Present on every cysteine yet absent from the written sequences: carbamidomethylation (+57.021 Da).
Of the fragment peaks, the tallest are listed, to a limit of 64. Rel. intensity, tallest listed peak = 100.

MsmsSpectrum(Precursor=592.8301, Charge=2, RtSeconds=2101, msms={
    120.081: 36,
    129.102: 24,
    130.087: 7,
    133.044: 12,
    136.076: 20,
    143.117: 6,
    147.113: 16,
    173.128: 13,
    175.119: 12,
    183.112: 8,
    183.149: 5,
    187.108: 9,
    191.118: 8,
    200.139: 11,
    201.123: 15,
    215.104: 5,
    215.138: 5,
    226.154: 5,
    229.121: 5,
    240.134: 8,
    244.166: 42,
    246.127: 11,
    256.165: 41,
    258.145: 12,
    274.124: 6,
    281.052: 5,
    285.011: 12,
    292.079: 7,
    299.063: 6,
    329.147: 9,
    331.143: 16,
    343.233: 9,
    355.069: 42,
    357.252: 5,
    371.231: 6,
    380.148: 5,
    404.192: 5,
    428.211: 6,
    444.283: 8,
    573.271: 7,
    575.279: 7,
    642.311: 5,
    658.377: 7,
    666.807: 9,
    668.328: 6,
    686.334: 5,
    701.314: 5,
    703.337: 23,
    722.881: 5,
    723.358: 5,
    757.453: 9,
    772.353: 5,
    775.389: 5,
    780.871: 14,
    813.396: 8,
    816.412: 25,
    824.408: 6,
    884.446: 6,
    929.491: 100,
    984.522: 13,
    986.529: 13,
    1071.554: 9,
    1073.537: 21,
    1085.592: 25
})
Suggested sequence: VK[Formyl]GDVDVSLPK
Confidence: 90%
Calculated mass: 1183.6449 Da | Error: +0.7 ppm | Bond coverage: 9 of 10 | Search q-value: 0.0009 | Organism: Homo sapiens | Stretches of unproven order: G3-D4
Matched peaks: 147.113 is y(1)+ | 244.166 is y(2)+ | 357.252 is y(3)+ | 444.283 is y(4)+ | 658.377 is y(6)+ | 757.453 is y(7)+ | 929.491 is y(9)+ | 1085.592 is y(10)+ | 256.165 is b(2)+ | 428.211 is b(4)+ | 642.311 is b(6)+ | 129.102 is y(1)-H2O+ | 130.087 is y(1)-NH3+ | 226.154 is y(2)-H2O+ | 723.358 is b(7)-H2O+ | 329.147 is int. K[Formyl]GD

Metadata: Material from Homo sapiens was analysed. FFPE kidney sections; glomeruli laser-microdissected, heat-extracted in Tris/zwittergent, reduced (TCEP), alkylated, trypsin/LysC digested; nanoLC C18 80-min gradient, DDA on Orbitrap Exploris 480 or Q Exactive HF. The sample: material: laser-microdissected glomeruli (FFPE kidney biopsy). The enzyme used for digestion was trypsin.